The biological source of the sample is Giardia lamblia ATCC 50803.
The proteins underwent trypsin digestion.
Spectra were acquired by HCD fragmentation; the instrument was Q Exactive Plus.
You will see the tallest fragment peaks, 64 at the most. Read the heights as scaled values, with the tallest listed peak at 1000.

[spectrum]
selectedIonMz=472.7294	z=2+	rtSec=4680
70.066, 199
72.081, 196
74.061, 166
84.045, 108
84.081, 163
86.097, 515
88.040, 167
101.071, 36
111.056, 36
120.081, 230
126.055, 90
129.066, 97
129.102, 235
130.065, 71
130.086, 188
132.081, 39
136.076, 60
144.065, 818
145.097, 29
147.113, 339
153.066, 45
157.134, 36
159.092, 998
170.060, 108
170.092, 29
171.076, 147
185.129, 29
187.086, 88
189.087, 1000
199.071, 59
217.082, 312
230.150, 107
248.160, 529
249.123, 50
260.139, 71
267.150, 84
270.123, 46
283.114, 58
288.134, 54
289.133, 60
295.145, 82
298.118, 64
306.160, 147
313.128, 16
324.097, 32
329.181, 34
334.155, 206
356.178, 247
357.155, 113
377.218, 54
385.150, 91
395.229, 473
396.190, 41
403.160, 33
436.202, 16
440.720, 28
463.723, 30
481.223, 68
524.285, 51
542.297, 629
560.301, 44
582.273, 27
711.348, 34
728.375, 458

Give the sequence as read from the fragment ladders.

Precursor neutral mass is 943.444 Da (m/z 472.7294, charge state 2+).

In the y series, reading runs from the C-terminus and begins at water plus a proton (19.018):
y1 147.113: +128.095 = K
y2 248.160: +101.047 = T
y3 395.229: +147.069 = F
y4 542.297: +147.068 = F
y5 728.375: +186.078 = W
From the last y ion up to MH+: 216.08 = a gap, perhaps D + T, or E + S

The b series goes from the N-terminus, and its starting value is a proton (1.007):
b2 217.082: +216.075 = a gap, perhaps D + T, or E + S
b3 403.160: +186.078 = W

Combined: (216.075 Da)WFFTK. These steps give only the mass of each gap.

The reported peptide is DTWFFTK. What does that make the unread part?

216.075 = DT (calculated 216.075)
Calculated mass 943.444 Da; observed 943.444 Da.

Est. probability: 0.99
Fragment matches: 74.061 is imm. T, 84.081 is imm. K-NH3, 88.040 is a1, 120.081 is imm. F, 129.102 is y1-H2O, 130.086 is y1-NH3, 147.113 is y1, 159.092 is imm. W, 189.087 is a2, 199.071 is b2-H2O, 217.082 is b2, 230.150 is y2-H2O, 248.160 is y2, 249.123 is internal FT, 260.139 is internal TW-CO, 267.150 is internal FF-CO, 270.123 is internal TW-H2O, 288.134 is internal TW, 295.145 is internal FF, 306.160 is internal WF-CO, 334.155 is internal WF, 356.178 is y5-NH3(2+), 377.218 is y3-H2O, 385.150 is b3-H2O, 395.229 is y3, 396.190 is internal FFT, 403.160 is b3, 463.723 is parent-H2O(2+), 481.223 is internal WFF, 524.285 is y4-H2O, 542.297 is y4, 582.273 is internal TWFF, 711.348 is y5-NH3, 728.375 is y5